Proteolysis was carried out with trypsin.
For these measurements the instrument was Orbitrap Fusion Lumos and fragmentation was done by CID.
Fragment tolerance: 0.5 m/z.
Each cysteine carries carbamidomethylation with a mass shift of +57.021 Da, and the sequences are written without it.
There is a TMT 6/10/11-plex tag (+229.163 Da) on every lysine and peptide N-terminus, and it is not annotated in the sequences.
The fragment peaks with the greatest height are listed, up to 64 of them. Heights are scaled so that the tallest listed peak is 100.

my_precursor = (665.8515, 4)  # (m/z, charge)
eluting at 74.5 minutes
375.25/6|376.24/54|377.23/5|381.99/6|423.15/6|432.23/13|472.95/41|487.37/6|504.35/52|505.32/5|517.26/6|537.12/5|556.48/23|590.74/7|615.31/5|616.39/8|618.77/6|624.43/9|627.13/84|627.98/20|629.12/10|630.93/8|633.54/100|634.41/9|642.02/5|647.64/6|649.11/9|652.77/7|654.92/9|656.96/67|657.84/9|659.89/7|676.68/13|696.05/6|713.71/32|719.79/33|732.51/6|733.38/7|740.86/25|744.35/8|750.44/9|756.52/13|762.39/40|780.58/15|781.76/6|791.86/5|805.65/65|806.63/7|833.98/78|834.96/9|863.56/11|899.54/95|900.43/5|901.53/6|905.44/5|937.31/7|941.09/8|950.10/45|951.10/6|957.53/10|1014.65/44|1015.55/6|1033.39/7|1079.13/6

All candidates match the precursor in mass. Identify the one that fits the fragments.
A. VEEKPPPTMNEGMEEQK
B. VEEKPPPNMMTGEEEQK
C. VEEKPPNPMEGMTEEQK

Select C (VEEKPPNPMEGMTEEQK). Number of matched b and y ions: 12 for A, 14 for B and 17 for C.

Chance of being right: 99%
Labelled peaks:
376.24 y1
504.35 y2
633.54 y3
762.39 y4
863.56 y5
432.23 y5^2+
590.74 y8^2+
472.95 b4^2+
627.13 b7^2+
740.86 b9^2+
805.65 b10^2+
833.98 b11^2+
899.54 b12^2+
950.10 b13^2+
1014.65 b14^2+
1079.13 b15^2+
487.37 y2-NH3
616.39 y3-NH3
377.23 y1 isotope
505.32 y2 isotope
634.41 y3 isotope